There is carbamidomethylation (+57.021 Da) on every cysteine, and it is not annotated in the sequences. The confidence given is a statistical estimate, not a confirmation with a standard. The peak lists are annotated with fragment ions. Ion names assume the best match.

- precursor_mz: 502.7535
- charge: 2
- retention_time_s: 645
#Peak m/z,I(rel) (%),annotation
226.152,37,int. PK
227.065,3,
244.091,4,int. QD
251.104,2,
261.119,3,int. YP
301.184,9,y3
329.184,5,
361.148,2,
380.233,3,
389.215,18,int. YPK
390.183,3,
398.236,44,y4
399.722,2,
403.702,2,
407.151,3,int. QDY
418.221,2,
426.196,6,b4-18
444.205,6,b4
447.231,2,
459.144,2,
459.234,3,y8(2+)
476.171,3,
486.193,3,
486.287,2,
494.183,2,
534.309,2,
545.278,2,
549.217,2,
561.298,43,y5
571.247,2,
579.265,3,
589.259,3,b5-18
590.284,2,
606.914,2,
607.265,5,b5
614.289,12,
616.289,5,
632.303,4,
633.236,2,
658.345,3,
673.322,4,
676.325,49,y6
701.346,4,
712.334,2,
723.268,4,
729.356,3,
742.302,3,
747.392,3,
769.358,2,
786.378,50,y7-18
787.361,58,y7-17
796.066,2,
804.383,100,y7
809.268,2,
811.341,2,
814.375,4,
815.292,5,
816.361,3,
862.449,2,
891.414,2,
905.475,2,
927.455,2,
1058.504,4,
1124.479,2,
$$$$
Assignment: SIQDYPKPG (confidence 99%)
Elemental formula: C45H69N11O15
Share of listed intensity explained: 77%
Bonds covered: 6 of 8
Termini: one end was not made by the enzyme
Residues the ladder does not order: K7-G9

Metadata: Protease: trypsin. Recorded on timsTOF Pro.